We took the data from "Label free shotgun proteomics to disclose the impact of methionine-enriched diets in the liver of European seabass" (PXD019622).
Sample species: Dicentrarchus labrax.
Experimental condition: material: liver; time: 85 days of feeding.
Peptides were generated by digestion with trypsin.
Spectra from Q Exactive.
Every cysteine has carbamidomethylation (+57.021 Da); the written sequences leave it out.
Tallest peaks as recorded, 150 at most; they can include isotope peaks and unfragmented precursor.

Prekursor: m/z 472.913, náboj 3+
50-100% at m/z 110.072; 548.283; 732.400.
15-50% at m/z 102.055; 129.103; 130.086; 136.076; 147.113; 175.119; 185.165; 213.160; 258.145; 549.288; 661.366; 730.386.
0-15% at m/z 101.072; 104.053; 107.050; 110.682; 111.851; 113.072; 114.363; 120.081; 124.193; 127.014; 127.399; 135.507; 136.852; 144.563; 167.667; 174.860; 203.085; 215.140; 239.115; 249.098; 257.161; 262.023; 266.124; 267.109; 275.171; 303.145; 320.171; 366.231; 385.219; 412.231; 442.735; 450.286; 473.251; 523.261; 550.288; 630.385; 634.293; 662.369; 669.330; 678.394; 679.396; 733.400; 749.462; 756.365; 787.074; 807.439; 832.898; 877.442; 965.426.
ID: YRLDLSEQHQK - firm, 99%
Modified residues: none
Calculated mass: 1415.7157 Da
Explained intensity: 61%
Cleavages seen: 8 of 10
Protein: Signal transducer and activator of transcription (LOC127373061, A0A8P4KMN0)
Position in protein: 228-238
Assigned peaks: y1 = 147.113, y2 = 275.171, y3 = 412.231, y5 = 669.330, y6 = 756.365, b2 = 320.171, b4 = 548.283, b5 = 661.366, b7 = 877.442, y1-H2O = 129.103, y1-NH3 = 130.086, y2-H2O = 257.161, y2-NH3 = 258.145, y4-NH3 = 523.261, b2-NH3 = 303.145, b6-H2O = 730.386, int QH = 266.124, int RLD = 385.219, imm. Q = 101.072, imm. E = 102.055, imm. H = 110.072, imm. Y = 136.076, b4 isotope = 549.288, b4 2nd isotope = 550.288, b5 isotope = 662.369